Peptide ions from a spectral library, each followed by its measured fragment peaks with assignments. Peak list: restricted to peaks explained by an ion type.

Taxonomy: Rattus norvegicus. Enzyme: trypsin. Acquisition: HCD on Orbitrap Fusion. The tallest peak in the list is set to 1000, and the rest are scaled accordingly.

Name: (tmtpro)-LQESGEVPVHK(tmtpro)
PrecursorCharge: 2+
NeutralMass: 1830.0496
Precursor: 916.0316
mzs: [305.214, 390.303, 418.298, 451.319, 546.356, 588.378, 675.399, 762.430, 784.499, 883.567, 920.500, 948.495, 1019.568, 1047.563, 1156.662, 1243.684]
intensities: [464, 148, 407, 772, 173, 536, 188, 84, 1000, 103, 108, 572, 98, 484, 84, 78]
ann: ["whole tag", "a1", "b1", "y1", "b2", "y2", "b3", "b4", "y4", "y5", "a6", "b6", "a7", "b7", "y8", "b9"]
Probability: 99%

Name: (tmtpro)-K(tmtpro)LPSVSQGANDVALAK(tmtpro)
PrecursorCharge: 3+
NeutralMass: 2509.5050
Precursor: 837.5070
mzs: [305.215, 369.262, 425.804, 451.320, 517.846, 522.357, 567.381, 610.897, 635.441, 665.920, 674.926, 703.436, 706.478, 737.517, 738.955, 795.978, 805.547, 844.979, 850.600, 853.490, 903.025, 920.573, 938.542, 939.044, 1034.615, 1162.675]
intensities: [355, 204, 238, 939, 238, 1000, 282, 202, 490, 101, 239, 228, 670, 317, 286, 113, 234, 106, 311, 594, 171, 88, 110, 183, 113, 86]
ann: ["whole tag", "b1^2", "b2^2", "y1", "b4^2", "y2", "b5^2", "b6^2", "y3", "b7-H2O^2", "b7^2", "b8^2", "y4", "b1", "b9^2", "b10^2", "y5", "b11-NH3^2", "b2", "b11^2", "b12^2", "y6", "b13^2", "b13^2 M+1", "y7", "y9"]
Probability: 99%

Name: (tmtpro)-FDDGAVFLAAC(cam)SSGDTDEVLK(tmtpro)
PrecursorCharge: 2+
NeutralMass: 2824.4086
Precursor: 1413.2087
mzs: [120.081, 305.214, 424.287, 451.320, 452.282, 564.403, 567.309, 663.472, 682.336, 739.357, 774.504, 782.400, 792.514, 810.394, 881.468, 909.463, 1008.589, 1028.539, 1056.531, 1169.616, 1170.618, 1180.633, 1240.655, 1354.700]
intensities: [61, 315, 116, 1000, 293, 578, 332, 192, 541, 224, 69, 266, 214, 692, 101, 615, 146, 62, 398, 206, 219, 53, 130, 53]
ann: ["imm F", "whole tag", "a1", "y1", "b1", "y2", "b2", "y3", "b3", "b4", "y4-H2O", "a5", "y4", "b5", "a6", "b6", "y6", "a7", "b7", "b8", "b8 M+1", "y8", "b9", "y10"]
Probability: 99%

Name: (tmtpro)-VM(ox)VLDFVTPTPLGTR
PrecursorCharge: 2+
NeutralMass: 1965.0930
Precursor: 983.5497
mzs: [120.081, 175.119, 305.214, 376.288, 404.283, 487.320, 526.299, 543.325, 551.319, 586.388, 627.347, 650.387, 741.426, 814.500, 842.473, 878.497, 941.541, 951.554, 961.564, 1025.566, 1060.637, 1088.610, 1203.636, 1316.720, 1415.790, 1498.826]
intensities: [75, 182, 337, 716, 672, 193, 155, 184, 140, 151, 72, 82, 316, 205, 133, 136, 118, 1000, 96, 71, 81, 640, 162, 153, 90, 245]
ann: ["imm F", "y1", "whole tag", "a1", "b1", "b2-CH4SO", "y5-NH3", "y5", "b2", "b3-CH4SO", "y6-NH3", "b3", "y7", "b5-CH4SO", "y8", "b5", "y9", "prec-CH4SO^2", "b6-CH4SO", "b6", "b7-CH4SO", "y10", "y11", "y12", "y13", "y14-CH4SO"]
Probability: 99%

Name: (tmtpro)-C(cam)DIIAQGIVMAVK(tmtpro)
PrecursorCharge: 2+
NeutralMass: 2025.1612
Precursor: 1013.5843
mzs: [305.214, 451.320, 465.245, 550.388, 580.271, 621.425, 665.361, 693.356, 752.466, 778.445, 806.440, 851.534, 877.477, 1005.535, 1021.640, 1022.642, 1062.556, 1147.645, 1175.640, 1274.708]
intensities: [256, 788, 161, 316, 1000, 318, 114, 610, 226, 75, 443, 166, 289, 137, 103, 122, 238, 58, 101, 60]
ann: ["whole tag", "y1", "b1", "y2", "b2", "y3", "a3", "b3", "y4", "a4", "b4", "y5", "b5", "b6", "y7", "y7 M+1", "b7", "a8", "b8", "b9"]
Probability: 99%

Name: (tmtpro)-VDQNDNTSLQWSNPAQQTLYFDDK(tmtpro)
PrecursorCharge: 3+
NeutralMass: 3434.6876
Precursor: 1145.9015
mzs: [136.076, 159.092, 297.156, 305.214, 376.287, 404.283, 451.320, 519.310, 566.347, 647.368, 681.373, 761.410, 828.441, 876.438, 990.481, 991.504, 1091.526, 1104.588, 1160.552, 1178.559, 1205.634, 1273.630, 1419.700]
intensities: [123, 152, 359, 417, 94, 228, 1000, 151, 376, 210, 294, 127, 391, 182, 179, 443, 157, 130, 127, 163, 167, 94, 203]
ann: ["imm Y", "imm W", "internal PAQ", "whole tag", "a1", "b1", "y1", "b2", "y2", "b3", "y3", "b4", "y4", "b5", "b6", "y5", "b7", "y6", "b8-H2O", "b8", "y7", "b9-H2O", "b10"]
Probability: 99%